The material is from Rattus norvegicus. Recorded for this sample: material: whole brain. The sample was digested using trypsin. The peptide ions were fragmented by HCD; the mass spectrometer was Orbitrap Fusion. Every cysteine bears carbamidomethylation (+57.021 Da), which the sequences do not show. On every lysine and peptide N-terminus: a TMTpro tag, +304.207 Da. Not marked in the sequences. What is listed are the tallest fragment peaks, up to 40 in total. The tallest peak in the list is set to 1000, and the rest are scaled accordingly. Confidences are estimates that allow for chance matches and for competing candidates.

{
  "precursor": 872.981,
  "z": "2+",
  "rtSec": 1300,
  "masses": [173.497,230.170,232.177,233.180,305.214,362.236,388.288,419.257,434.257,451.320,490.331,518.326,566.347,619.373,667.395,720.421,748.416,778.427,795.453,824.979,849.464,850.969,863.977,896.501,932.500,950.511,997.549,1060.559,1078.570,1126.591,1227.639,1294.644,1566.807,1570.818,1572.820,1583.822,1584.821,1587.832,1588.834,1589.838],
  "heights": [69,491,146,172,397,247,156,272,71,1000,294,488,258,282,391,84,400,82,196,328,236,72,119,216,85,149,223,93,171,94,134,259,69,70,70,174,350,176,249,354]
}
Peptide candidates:
1. GGVTETTQTDK: very strong
PTMs: only the fixed ones; Molecular formula: C61[13C]14H127N15[15N]4O27; Intensity explained: 67%
Marked peaks:
| m/z | ion |
|---|---|
| 451.320 | y1 |
| 566.347 | y2 |
| 667.395 | y3 |
| 795.453 | y4 |
| 896.501 | y5 |
| 997.549 | y6 |
| 1126.591 | y7 |
| 1227.639 | y8 |
| 362.236 | b1 |
| 419.257 | b2 |
| 518.326 | b3 |
| 619.373 | b4 |
| 748.416 | b5 |
| 849.464 | b6 |
| 950.511 | b7 |
| 1078.570 | b8 |
| 1294.644 | b10 |
| 778.427 | y4-NH3 |
| 932.500 | b7-H2O |
| 1060.559 | b8-H2O |
| 490.331 | a3 |
| 720.421 | a5 |
| 863.977 | parent-H2O^2 |
| 305.214 | tag ion |